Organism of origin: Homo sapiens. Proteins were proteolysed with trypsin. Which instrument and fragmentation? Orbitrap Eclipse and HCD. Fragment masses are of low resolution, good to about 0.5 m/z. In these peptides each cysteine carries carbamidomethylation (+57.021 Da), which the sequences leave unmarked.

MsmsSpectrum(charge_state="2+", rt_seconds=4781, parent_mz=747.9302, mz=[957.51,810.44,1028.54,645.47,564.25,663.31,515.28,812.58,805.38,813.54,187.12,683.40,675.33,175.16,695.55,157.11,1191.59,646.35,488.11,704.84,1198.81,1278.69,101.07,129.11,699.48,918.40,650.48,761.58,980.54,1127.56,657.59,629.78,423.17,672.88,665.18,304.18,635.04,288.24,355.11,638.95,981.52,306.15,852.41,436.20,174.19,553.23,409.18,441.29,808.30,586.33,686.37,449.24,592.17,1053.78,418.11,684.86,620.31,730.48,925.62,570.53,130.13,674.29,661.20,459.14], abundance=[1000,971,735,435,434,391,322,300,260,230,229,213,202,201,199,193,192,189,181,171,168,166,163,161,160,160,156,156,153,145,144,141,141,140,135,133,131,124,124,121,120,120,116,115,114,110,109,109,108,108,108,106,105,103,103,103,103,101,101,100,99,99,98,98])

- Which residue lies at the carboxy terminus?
  Residue: lysine (K).

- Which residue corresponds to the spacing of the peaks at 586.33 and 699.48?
  Observed 113.15, residue mass 113.08, matched to leucine or isoleucine (L/I).

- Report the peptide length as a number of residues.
  Residue count: 14.

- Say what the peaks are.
  * 418.11 = y4
* 515.28 = y5
* 586.33 = y6
* 699.48 = y7
* 812.58 = y8
* 925.62 = y9
* 1053.78 = y10
* 592.17 = y11^2
* 570.53 = b5
* 683.40 = b6
* 980.54 = b9
* 129.11 = y1-H2O
* 553.23 = b5-NH3
* 157.11 = a2
* 981.52 = b9 13C

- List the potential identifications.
  1. SPQEQIILAPSLAK | almost certain, 99%